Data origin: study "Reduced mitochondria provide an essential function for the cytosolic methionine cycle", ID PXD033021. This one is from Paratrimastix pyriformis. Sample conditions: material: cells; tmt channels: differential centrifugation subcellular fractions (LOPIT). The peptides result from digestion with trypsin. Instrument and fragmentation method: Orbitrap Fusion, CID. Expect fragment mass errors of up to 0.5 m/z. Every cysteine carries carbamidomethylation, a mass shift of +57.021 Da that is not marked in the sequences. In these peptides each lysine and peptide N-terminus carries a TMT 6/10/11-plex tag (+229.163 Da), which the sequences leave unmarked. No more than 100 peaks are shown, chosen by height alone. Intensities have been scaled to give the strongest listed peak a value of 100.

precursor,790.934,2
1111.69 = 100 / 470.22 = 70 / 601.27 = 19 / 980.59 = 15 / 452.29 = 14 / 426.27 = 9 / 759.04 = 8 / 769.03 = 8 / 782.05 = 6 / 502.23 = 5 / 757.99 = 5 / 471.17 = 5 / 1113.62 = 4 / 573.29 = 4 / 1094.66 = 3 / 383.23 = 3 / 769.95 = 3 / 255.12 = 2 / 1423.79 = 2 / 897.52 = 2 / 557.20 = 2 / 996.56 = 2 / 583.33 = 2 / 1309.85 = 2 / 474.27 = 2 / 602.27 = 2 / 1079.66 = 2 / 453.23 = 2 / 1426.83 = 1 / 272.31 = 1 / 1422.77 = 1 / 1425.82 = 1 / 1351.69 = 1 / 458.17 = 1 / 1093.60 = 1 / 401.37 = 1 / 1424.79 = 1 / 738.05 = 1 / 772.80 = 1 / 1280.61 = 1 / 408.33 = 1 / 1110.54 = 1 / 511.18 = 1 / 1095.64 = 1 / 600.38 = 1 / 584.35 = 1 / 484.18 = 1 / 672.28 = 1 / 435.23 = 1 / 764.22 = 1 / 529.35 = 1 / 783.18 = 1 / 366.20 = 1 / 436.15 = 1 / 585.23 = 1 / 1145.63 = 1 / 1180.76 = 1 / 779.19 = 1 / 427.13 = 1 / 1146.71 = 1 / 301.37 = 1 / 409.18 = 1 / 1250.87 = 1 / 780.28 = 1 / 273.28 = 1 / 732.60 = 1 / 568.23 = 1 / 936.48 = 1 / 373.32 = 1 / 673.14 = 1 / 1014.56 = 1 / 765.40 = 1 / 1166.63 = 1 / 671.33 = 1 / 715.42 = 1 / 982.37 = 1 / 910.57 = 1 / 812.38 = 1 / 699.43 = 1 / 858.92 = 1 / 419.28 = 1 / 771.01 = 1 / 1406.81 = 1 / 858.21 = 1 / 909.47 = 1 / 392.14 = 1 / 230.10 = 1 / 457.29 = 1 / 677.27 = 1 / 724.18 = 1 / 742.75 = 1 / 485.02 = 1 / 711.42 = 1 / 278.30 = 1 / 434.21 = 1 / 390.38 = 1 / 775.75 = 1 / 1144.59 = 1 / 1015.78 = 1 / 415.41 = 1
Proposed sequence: GNTVPAQVDPTPR
Match confidence: firm, 99%
Modified residues: only the fixed ones
Monoisotopic mass: 1579.8521 Da
Share of listed intensity explained: 72%
Cleavages seen: 4 of 12
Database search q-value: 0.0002
Protein match: Lysosomal alpha-mannosidase (PAPYR_630, A0ABQ8UYI2)
Protein positions: 488-500
Neutral mass: 1579.853 Da
Order not fixed by the main ion series: G1-T3, P5-Q7, V8-D9, P10-R13
Peak identities:
- 255.12: y2-NH3
- 383.23: b2-H2O
- 452.29: y4-H2O
- 453.23: y4-H2O M+1
- 470.22: y4
- 471.17: y4 M+1
- 502.23: b3
- 573.29: a4
- 601.27: b4
- 602.27: b4 M+1
- 782.05: precursor-H2O(2+)
- 897.52: b7
- 980.59: y9
- 1094.66: b9-NH3
- 1095.64: b9-NH3 M+1
- 1111.69: b9